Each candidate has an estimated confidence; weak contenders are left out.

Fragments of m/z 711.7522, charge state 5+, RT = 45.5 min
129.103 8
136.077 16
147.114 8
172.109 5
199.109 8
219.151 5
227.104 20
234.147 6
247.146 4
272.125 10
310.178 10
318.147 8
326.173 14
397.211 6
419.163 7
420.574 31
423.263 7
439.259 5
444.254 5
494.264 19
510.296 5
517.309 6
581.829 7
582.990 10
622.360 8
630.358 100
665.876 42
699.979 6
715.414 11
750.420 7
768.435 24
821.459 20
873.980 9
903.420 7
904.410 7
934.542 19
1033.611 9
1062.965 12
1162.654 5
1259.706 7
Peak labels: {"y1 +K": 147.11, "y2 +S": 234.15, "y3 +Y": 397.21, "y3++": 199.11, "y4 +P": 494.26, "y5 +K": 622.36, "y6 +Q": 750.42, "y7 +A": 821.46, "y8 +L": 934.54, "y9 +V": 1033.61, "y9++": 517.31, "y10 +E": 1162.65, "y10++": 581.83, "y11 +P": 1259.71, "y11++": 630.36, "y11+++": 420.57, "y12++ +A": 665.88, "y12+++": 444.25, "y13++ +V": 715.41, "y16++ +PGY": 873.98, "y16+++": 582.99, "y1-H2O": 129.10, "internal PE": 227.10, "internal PGY": 318.15, "internal PEV": 326.17, "internal PEVL": 439.26, "internal PEVLA": 510.30, "immonium Y": 136.08}
Peptide matches:
  [Acetyl]-GLSKMEQNGIMSTAC[Carbamidomethyl]GTPGYVAPEVLAQKPYSK | 0.90
PTMs: acetylation on the N-terminus and carbamidomethylation on C15 | Calculated mass: 3553.7255 Da | Precursor mass error: -0.3 ppm | Protein: Calcium/calmodulin-dependent protein kinase type 1G (CAMK1G, Q96NX5) | Residues: 166-198 | Order not fixed by the main ion series: G1-T17, P18-Y20

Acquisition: Source species: Homo sapiens. MS/MS fragmentation: HCD.